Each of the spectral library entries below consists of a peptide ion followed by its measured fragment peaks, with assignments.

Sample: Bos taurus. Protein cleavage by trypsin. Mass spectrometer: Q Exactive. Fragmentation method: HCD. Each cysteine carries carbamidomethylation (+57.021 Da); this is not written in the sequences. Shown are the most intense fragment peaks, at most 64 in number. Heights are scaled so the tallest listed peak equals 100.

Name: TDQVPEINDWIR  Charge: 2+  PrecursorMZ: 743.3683
147.11 9%
149.04 3%
159.09 5% immonium W
171.11 3%
175.12 7% y1
185.16 5%
186.12 4%
187.07 4%
187.14 9%
197.13 3% internal VP
199.14 5%
200.14 6% internal QV-CO
201.12 9%
213.16 4%
215.14 5%
215.91 15%
215.93 14%
217.08 12% b2
227.10 3% internal PE
228.13 3% internal QV
229.12 5%
232.08 6%
233.17 5%
234.11 4%
244.09 6% internal DQ
245.08 4%
246.18 4%
261.16 5%
281.05 3%
299.06 4%
304.00 8%
312.15 4%
315.17 3%
333.67 4%
345.14 40% b3
358.16 4%
413.21 5%
416.21 8% a4
444.21 10% b4
472.28 8%
474.28 5% y3
521.77 7% y8++
628.34 5%
719.35 3%
728.68 6%
757.41 5%
816.45 5%
819.36 7%
849.45 4%
873.40 4%
875.43 3%
876.40 5%
883.40 4%
977.52 5%
997.93 6%
1012.56 4%
1019.48 5%
1042.53 100% y8
1088.57 12%
1092.51 6%
1141.60 6% y9
1215.58 3%
1241.65 4%
1288.65 4%
Reliability: near certain, 99%

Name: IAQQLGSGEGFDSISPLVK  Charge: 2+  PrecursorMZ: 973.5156
147.11 13% y1
159.09 7%
185.13 12% b2
240.10 10%
246.18 11% y2
257.12 11% internal QQ
303.96 18%
304.01 26%
313.19 23% b3
328.16 18% internal AQQ
330.21 12%
355.23 10%
441.25 38% b4
456.32 43% y4
526.33 12% y5-NH3
543.35 43% y5
554.33 26% b5
690.34 15%
743.47 16% y7
759.32 8%
793.36 10%
810.47 39%
858.50 13% y8
872.45 16% y17-H2O++
956.02 9%
965.04 12%
1005.57 11% y9
1062.59 37% y10
1191.61 11% y11
1197.55 9%
1204.59 9%
1248.64 41% y12
1335.68 27% y13
1392.70 100% y14
1505.80 35% y15
1506.78 22%
1616.80 9% y16-NH3
1633.84 10% y16
Reliability: near certain, 99%

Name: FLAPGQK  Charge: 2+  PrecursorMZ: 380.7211
143.12 65%
147.11 100% y1
155.08 28%
169.13 13%
171.11 36%
175.12 40%
180.10 56%
185.06 14%
185.17 13%
187.14 46%
197.13 43%
199.18 41%
201.12 18%
215.14 33%
216.73 30%
218.15 27%
233.17 82% a2
235.14 15%
243.13 15%
251.10 12%
258.15 26% y2-NH3
260.20 76%
261.13 26%
261.16 30% b2
262.14 15%
263.14 16%
283.14 12% internal PGQ
288.20 28%
317.22 12%
332.20 17% b3
344.14 12%
344.69 15%
351.70 20%
370.16 14%
400.23 60%
416.26 26%
429.25 54% b4
435.71 28%
442.20 13%
443.20 15%
476.30 15%
482.27 17%
488.23 15%
489.24 36%
490.24 46%
497.33 22%
499.30 51%
500.29 84% y5
513.25 31%
518.28 30%
529.35 19%
533.29 48%
545.30 28%
587.34 15%
589.31 15%
591.33 31%
604.34 13%
605.34 34%
613.36 18% y6
628.28 23%
646.38 23%
647.33 22%
660.39 36%
757.33 32%
Reliability: near certain, 98%